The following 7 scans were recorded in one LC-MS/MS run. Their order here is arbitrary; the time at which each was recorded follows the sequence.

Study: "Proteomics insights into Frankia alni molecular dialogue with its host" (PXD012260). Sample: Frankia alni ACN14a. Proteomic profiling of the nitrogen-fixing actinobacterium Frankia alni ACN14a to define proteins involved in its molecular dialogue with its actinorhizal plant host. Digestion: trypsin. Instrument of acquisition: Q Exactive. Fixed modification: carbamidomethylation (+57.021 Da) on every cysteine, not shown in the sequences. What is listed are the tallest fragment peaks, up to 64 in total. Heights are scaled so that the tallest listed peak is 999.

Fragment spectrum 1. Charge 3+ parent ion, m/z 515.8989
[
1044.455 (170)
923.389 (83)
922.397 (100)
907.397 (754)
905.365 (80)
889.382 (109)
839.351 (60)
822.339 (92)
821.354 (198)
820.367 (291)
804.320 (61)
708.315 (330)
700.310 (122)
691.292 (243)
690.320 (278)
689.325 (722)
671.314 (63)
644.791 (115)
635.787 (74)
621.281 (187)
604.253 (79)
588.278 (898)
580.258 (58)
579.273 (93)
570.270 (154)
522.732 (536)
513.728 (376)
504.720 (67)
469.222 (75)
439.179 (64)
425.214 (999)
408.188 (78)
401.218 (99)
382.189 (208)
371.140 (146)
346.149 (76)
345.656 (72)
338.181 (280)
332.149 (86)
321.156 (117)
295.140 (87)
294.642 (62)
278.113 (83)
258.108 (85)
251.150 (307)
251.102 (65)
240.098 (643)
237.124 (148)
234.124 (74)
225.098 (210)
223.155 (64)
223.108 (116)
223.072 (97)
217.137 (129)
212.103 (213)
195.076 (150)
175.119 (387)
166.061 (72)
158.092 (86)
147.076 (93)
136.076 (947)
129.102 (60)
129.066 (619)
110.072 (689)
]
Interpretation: EQMLHSMTYSYR (prob. 99%)
Peak assignments: 175.119 [y1], 338.181 [y2], 425.214 [y3], 588.278 [y4], 294.642 [y4(2+)], 689.325 [y5], 820.367 [y6], 907.397 [y7], 1044.455 [y8], 522.732 [y8(2+)], 579.273 [y9(2+)], 644.791 [y10(2+)], 258.108 [b2], 158.092 [y1-NH3], 321.156 [y2-NH3], 408.188 [y3-NH3], 570.270 [y4-H2O], 671.314 [y5-H2O], 889.382 [y7-H2O], 513.728 [y8-H2O(2+)], 635.787 [y10-H2O(2+)], 700.310 [y11-NH3(2+)], 240.098 [b2-H2O], 371.140 [b3-H2O], 621.281 [b5-H2O], 708.315 [b6-H2O], 839.351 [b7-H2O], 223.108 [internal YS-CO], 223.155 [internal LH-CO], 225.098 [internal HS], 251.102 [internal YS], 251.150 [internal LH], 382.189 [internal MLH], 469.222 [internal MLHS], 110.072 [H immonium], 136.076 [Y immonium]
Retention time: 32.0 min

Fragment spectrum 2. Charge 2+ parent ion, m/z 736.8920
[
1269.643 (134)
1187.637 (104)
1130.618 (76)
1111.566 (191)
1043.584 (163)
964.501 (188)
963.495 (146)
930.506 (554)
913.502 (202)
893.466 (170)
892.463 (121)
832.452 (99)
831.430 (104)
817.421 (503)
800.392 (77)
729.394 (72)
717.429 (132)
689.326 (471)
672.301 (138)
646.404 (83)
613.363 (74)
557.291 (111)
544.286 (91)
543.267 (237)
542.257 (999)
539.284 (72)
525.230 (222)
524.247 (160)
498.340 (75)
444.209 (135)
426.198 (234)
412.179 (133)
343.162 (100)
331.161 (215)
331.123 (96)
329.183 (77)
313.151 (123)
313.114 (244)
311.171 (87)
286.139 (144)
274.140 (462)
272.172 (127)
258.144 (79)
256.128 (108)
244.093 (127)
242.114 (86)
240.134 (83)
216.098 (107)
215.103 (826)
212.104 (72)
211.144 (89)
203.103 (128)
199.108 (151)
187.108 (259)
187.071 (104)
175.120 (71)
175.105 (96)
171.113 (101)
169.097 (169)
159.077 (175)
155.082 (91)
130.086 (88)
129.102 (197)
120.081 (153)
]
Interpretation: VDAGSLLKFPNGPTG (prob. 99%)
Peak assignments: 274.140 [y3], 331.161 [y4], 542.257 [y6], 689.326 [y7], 817.421 [y8], 930.506 [y9], 1043.584 [y10], 1130.618 [y11], 1187.637 [y12], 215.103 [b2], 286.139 [b3], 343.162 [b4], 159.077 [y2-H2O], 256.128 [y3-H2O], 313.151 [y4-H2O], 524.247 [y6-H2O], 525.230 [y6-NH3], 672.301 [y7-NH3], 800.392 [y8-NH3], 412.179 [b5-H2O], 187.108 [a2], 258.144 [a3], 155.082 [internal GP], 171.113 [internal PT-CO], 187.071 [internal DA], 199.108 [internal PT], 212.104 [internal PN], 216.098 [internal AGS], 244.093 [internal DAG], 329.183 [internal AGSL], 331.123 [internal DAGS], 120.081 [F immonium]
Retention time: 53.8 min

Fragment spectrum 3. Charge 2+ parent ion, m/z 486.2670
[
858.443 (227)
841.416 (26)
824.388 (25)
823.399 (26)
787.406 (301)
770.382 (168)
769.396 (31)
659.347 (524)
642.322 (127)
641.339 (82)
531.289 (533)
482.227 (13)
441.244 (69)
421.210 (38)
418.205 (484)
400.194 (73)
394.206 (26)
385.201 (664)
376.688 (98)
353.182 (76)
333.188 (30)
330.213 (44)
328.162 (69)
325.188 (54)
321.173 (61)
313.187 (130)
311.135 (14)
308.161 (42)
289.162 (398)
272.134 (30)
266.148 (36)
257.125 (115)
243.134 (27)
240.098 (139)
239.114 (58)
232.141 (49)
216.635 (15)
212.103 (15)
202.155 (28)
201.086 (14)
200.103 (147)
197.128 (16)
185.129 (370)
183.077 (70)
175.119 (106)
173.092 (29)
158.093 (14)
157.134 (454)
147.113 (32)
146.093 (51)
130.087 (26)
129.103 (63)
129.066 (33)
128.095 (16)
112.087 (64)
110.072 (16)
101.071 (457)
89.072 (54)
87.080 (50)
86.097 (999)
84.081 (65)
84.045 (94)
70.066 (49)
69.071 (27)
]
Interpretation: IAQQIEGGR (prob. 99%)
Peak assignments: 175.119 [y1], 232.141 [y2], 289.162 [y3], 418.205 [y4], 531.289 [y5], 266.148 [y5(2+)], 659.347 [y6], 787.406 [y7], 394.206 [y7(2+)], 858.443 [y8], 185.129 [b2], 313.187 [b3], 441.244 [b4], 158.093 [y1-NH3], 272.134 [y3-NH3], 400.194 [y4-H2O], 641.339 [y6-H2O], 642.322 [y6-NH3], 321.173 [y6-H2O(2+)], 769.396 [y7-H2O], 770.382 [y7-NH3], 385.201 [y7-H2O(2+)], 841.416 [y8-NH3], 421.210 [y8-NH3(2+)], 157.134 [a2], 200.103 [internal AQ], 243.134 [internal IE], 257.125 [internal QQ], 328.162 [internal AQQ], 84.045 [E-H2O immonium], 86.097 [L/I immonium], 101.071 [Q immonium], 112.087 [R-NH3 immonium]
Retention time: 16.3 min

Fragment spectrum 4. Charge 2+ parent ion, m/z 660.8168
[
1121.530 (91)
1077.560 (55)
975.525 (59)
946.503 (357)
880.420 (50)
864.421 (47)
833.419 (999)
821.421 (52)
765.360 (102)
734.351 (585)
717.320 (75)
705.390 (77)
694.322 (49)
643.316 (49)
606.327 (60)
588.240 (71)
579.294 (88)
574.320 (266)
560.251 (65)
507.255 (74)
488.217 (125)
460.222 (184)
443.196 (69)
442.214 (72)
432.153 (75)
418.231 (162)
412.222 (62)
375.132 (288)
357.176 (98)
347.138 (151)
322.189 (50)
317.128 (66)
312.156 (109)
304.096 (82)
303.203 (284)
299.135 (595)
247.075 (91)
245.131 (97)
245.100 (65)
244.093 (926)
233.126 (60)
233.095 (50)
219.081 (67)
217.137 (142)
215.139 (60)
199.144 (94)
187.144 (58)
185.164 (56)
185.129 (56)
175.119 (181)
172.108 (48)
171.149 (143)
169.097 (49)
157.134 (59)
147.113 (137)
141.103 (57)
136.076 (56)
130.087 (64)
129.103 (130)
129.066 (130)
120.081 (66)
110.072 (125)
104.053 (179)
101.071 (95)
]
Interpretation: AGDMIVCGVDGVK (prob. 99%)
Peak assignments: 147.113 [y1], 303.203 [y3], 418.231 [y4], 574.320 [y6], 734.351 [y7], 833.419 [y8], 946.503 [y9], 129.066 [b2], 244.093 [b3], 375.132 [b4], 488.217 [b5], 129.103 [y1-H2O], 130.087 [y1-NH3], 717.320 [y7-NH3], 101.071 [a2], 347.138 [a4], 460.222 [a5], 217.137 [internal MI-CO], 219.081 [internal DM-CO], 245.131 [internal MI], 247.075 [internal DM], 304.096 [internal GDM], 317.128 [internal VCG], 432.153 [internal CGVD], 104.053 [M immonium]
Retention time: 40.1 min

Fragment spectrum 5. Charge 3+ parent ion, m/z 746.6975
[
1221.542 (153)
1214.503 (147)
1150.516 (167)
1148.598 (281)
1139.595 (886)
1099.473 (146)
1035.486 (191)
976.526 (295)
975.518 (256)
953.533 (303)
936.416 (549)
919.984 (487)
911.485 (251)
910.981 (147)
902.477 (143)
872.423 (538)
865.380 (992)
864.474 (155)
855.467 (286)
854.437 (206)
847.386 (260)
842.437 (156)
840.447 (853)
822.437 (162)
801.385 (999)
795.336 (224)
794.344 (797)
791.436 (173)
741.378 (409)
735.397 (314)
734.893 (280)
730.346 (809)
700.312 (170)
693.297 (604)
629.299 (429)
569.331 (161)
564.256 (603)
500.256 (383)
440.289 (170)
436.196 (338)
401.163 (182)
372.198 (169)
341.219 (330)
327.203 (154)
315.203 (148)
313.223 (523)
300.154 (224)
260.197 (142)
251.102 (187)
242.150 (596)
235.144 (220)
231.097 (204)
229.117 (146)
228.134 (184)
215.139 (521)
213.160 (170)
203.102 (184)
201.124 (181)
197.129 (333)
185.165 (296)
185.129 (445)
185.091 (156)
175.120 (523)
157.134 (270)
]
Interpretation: LAGVVEGDVLADYAATEQNM[+15.9949]R (prob. 99%)
Peak assignments: 175.120 [y1], 436.196 [y3], 564.256 [y4], 693.297 [y5], 794.344 [y6], 865.380 [y7], 936.416 [y8], 1099.473 [y9], 1214.503 [y10], 185.129 [b2], 242.150 [b3], 341.219 [b4], 440.289 [b5], 569.331 [b6], 741.378 [b8], 840.447 [b9], 953.533 [b10], 1139.595 [b12], 372.198 [y3-CH4SO], 500.256 [y4-CH4SO], 629.299 [y5-CH4SO], 730.346 [y6-CH4SO], 801.385 [y7-CH4SO], 847.386 [y7-H2O], 872.423 [y8-CH4SO], 1035.486 [y9-CH4SO], 1150.516 [y10-CH4SO], 1221.542 [y11-CH4SO], 822.437 [b9-H2O], 157.134 [a2], 313.223 [a4], 185.165 [internal VL-CO], 201.124 [internal VE-CO], 203.102 [internal TE-CO], 213.160 [internal VL], 228.134 [internal AGV], 229.117 [internal VE], 231.097 [internal TE], 300.154 [internal LAD], 327.203 [internal AGVV]
Retention time: 53.2 min

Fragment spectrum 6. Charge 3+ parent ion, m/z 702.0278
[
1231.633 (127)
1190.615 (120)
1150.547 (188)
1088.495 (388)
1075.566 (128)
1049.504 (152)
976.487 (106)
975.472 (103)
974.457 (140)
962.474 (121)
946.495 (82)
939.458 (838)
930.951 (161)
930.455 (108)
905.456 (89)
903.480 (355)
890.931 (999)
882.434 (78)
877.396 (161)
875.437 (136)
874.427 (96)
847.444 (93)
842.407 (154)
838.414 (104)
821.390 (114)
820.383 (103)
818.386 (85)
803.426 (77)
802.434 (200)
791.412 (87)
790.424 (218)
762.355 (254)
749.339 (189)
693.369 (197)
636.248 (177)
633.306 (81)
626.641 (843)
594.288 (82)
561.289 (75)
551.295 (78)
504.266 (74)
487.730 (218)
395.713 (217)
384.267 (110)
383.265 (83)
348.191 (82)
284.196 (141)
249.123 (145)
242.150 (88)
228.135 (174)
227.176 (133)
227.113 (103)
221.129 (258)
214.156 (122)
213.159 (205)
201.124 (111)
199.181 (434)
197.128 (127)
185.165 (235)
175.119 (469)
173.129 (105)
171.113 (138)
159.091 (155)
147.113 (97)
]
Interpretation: LLPPGRGPLDGGPGALCWDR (prob. 99%)
Peak assignments: 175.119 [y1], 749.339 [y5], 820.383 [y6], 877.396 [y7], 974.457 [y8], 487.730 [y8(2+)], 1088.495 [y10], 842.407 [y16(2+)], 890.931 [y17(2+)], 594.288 [y17(3+)], 939.458 [y18(2+)], 626.641 [y18(3+)], 227.176 [b2], 930.455 [y18-H2O(2+)], 930.951 [y18-NH3(2+)], 199.181 [a2], 242.150 [internal GAL], 159.091 [W immonium]
Retention time: 50.1 min

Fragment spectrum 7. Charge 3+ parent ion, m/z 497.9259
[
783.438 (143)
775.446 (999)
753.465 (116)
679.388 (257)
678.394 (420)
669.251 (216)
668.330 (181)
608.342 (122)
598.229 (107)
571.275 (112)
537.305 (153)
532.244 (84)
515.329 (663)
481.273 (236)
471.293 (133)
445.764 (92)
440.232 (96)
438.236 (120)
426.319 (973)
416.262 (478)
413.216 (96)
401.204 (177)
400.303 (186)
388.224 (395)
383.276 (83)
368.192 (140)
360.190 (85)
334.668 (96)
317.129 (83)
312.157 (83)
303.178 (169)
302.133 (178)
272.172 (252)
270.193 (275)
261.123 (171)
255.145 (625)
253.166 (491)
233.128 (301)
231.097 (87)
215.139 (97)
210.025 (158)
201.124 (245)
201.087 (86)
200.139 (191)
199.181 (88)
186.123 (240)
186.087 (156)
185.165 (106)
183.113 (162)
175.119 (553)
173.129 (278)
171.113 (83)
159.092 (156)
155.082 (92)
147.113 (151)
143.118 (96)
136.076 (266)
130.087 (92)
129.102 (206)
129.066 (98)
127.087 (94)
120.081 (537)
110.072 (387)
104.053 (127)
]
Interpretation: VTEAMGQPYVLQR (prob. 99%)
Peak assignments: 175.119 [y1], 303.178 [y2], 416.262 [y3], 515.329 [y4], 678.394 [y5], 775.446 [y6], 388.224 [y6(2+)], 201.124 [b2], 401.204 [b4], 532.244 [b5], 183.113 [b2-H2O], 312.157 [b3-H2O], 173.129 [a2], 302.133 [internal TEA], 317.129 [internal MGQ], 360.190 [internal PYV], 104.053 [M immonium], 136.076 [Y immonium]
Another precursor seems to contribute: HEEMAAFAAVGYAK, charge 3, m/z 498.91; its peaks: 147.113 [y1], 438.236 [y4], 537.305 [y5], 598.229 [b5], 608.342 [y6]
Retention time: 38.9 min